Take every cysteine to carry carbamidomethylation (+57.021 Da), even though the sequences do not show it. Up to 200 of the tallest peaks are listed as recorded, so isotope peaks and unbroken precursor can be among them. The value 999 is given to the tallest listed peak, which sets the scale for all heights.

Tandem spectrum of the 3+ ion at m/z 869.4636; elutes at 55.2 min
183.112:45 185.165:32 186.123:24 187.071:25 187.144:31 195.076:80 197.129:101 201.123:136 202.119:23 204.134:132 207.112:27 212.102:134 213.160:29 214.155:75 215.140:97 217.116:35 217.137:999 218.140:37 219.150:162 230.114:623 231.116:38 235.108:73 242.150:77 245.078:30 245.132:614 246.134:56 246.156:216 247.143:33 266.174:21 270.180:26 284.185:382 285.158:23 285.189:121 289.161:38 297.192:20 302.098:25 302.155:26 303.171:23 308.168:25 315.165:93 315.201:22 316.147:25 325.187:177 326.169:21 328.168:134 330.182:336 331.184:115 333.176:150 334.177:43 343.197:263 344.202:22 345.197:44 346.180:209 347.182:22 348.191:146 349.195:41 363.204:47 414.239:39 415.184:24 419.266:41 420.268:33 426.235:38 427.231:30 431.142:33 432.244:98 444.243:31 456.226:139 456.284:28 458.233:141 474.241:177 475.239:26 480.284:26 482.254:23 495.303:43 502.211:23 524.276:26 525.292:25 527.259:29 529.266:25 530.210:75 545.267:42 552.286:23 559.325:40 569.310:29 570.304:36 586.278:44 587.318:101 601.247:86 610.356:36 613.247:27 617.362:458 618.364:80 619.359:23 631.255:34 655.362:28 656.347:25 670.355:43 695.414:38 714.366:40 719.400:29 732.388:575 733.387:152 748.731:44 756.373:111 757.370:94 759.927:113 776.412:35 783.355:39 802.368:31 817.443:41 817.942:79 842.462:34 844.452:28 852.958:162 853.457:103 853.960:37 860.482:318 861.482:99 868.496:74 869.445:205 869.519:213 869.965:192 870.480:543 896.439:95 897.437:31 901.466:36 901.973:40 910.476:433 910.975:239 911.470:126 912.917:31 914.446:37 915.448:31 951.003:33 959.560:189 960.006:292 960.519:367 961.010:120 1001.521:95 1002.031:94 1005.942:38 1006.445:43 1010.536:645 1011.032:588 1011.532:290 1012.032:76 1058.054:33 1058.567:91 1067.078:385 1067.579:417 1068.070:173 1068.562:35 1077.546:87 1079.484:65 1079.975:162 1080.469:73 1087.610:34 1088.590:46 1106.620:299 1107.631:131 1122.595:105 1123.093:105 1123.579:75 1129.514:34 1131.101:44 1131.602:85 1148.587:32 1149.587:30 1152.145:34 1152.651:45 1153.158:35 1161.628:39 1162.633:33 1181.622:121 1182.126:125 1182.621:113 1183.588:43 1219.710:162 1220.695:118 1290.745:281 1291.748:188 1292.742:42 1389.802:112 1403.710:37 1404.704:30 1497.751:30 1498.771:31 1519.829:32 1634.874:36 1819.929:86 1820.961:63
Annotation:
ion	m/z
y2	204.134
y3	333.176
y4	432.244
y6	617.362
y7	732.388
y8	860.482
y9	959.560
y9^2	480.284
y10	1106.620
y11	1219.710
y11^2	610.356
y12	1290.745
y13	1389.802
y13^2	695.414
y14^2	759.927
y15^2	817.443
y16^2	852.958
y17	1819.929
y17^2	910.476
y18^2	960.006
y19^2	1010.536
y20^2	1067.078
y21^2	1131.101
y22^2	1181.622
b2	245.132
b3	346.180
b4	474.241
b5	587.318
y2-H2O	186.123
y3-H2O	315.165
y3-NH3	316.147
y4-H2O	414.239
y7-H2O	714.366
y8-H2O	842.462
y10-H2O	1088.590
y16-NH3^2	844.452
y17-H2O^2	901.466
y18-H2O^2	951.003
y19-H2O^2	1001.521
y20-H2O^2	1058.054
y20-NH3^2	1058.567
y21-NH3^2	1122.595
b3-H2O	328.168
b4-H2O	456.226
b5-H2O	569.310
b5-NH3	570.304
b6-H2O	670.355
a2	217.137
a5	559.325
TV-H2O internal	183.112
DA internal	187.071
LT-CO internal	187.144
LT-H2O internal	197.129
TV internal	201.123
TQ-CO internal	202.119
TQ-H2O internal	212.102
QL-CO internal	214.155
LT internal	215.140
FV-CO internal	219.150
TQ internal	230.114
QL internal	242.150
DE internal	245.078
FV internal	247.143
GKV internal	285.189
DAD internal	302.098
LTQ-H2O internal	325.187
LTQ internal	343.197
ADEV internal	415.184
DADE internal	431.142
TQLT internal	444.243
LTQL internal	456.284
a2 M+1	218.140
TQ internal M+1	231.116
b2 M+1	246.134
y3 M+1	334.177
LTQ internal M+1	344.202
b3 M+1	347.182
y6 M+1	618.364
y7 M+1	733.387
y15^2 M+1	817.942
y16^2 M+1	853.457
y16^2 M+2	853.960
y8 M+1	861.482
y17-H2O^2 M+1	901.973
y17^2 M+1	910.975
y17^2 M+2	911.470
y19-H2O^2 M+1	1002.031
y19^2 M+1	1011.032
y19^2 M+2	1011.532
y19^2 M+3	1012.032
y20^2 M+1	1067.579
y10 M+1	1107.631
y21-NH3^2 M+1	1123.093
y21^2 M+1	1131.602
y22^2 M+1	1182.126
y22^2 M+2	1182.621
y12 M+1	1291.748
y12 M+2	1292.742
Shortlist:
1. MLTQLTVDADEVALFVKDGKVEGK	very high
Modified residues: none | Chemical formula: C115H192N28O38S | Intensity explained: 68% | Bonds covered: 20 of 23 | From protein: Antifreeze protein (MXAN_5582, Q1D0V2) | Observed mass: 2605.369 Da

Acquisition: The origin of the sample is Myxococcus xanthus DK 1622. Conditions of this sample: strain: DK1622 derivative. The sample was digested using trypsin. Acquisition instrument: Q Exactive.